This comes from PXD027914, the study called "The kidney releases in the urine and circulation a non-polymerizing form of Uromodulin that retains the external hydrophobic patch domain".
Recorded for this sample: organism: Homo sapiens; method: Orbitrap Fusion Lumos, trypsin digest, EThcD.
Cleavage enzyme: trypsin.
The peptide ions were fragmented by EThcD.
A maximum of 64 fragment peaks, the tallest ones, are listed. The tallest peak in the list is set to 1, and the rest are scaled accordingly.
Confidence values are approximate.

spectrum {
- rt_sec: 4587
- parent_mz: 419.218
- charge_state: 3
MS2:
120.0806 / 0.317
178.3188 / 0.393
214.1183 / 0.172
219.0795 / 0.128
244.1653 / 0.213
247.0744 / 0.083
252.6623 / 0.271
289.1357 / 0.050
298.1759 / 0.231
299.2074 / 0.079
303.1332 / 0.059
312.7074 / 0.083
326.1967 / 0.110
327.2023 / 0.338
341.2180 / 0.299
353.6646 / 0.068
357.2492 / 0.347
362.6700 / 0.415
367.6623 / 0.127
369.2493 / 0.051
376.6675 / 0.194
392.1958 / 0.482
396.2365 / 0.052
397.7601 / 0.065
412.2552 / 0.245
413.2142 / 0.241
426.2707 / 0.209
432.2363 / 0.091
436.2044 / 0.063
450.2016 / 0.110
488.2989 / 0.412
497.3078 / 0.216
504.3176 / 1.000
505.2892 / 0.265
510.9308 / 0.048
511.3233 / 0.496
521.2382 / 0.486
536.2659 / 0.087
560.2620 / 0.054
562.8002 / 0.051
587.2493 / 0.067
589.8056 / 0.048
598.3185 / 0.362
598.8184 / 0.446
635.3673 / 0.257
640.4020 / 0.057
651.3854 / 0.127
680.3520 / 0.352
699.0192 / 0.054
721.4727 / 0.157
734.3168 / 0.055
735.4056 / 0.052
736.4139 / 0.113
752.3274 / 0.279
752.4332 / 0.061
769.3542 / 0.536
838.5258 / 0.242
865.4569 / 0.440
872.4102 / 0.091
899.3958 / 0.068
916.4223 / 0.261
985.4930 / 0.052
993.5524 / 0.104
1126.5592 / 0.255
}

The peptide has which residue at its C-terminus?
Lysine, symbol K.

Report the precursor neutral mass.
Taking the proton mass 1.00728 off the m/z and then multiplying by 3 gives 1254.632 Da.

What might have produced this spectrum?
DMKETFFLPK
P(correct): 99%

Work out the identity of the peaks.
[(504.3176, "y4"), (769.3542, "c6"), (521.2382, "c4"), (392.1958, "c3"), (865.4569, "z7"), (488.2989, "z4"), (357.2492, "y3"), (120.0806, "immonium F"), (752.3274, "b6"), (252.6623, "y4^2"), (505.2892, "y8^2"), (916.4223, "c7"), (635.3673, "z5"), (1126.5592, "c9"), (413.2142, "precursor-H2O^3"), (244.1653, "y2"), (376.6675, "b6^2"), (219.0795, "a2"), (651.3854, "y5"), (367.6623, "b6-H2O^2"), (736.4139, "z6"), (450.2016, "b7^2"), (326.1967, "y5^2"), (993.5524, "z8"), (432.2363, "y7-H2O^2"), (247.0744, "b2"), (899.3958, "b7"), (587.2493, "b5-H2O"), (752.4332, "y6"), (303.1332, "b5^2"), (734.3168, "b6-H2O"), (735.4056, "y6-NH3"), (562.8002, "z9^2")]

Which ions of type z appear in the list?
z4, z5, z6, z7, z8 and z9.

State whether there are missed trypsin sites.
No cut occurred after K3, so the count is 1.

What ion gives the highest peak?
The peak at m/z 504.3176 belongs to y4, i.e. the last 4 residues (FLPK), charge 1+.

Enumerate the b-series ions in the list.
b2, b5, b6 and b7.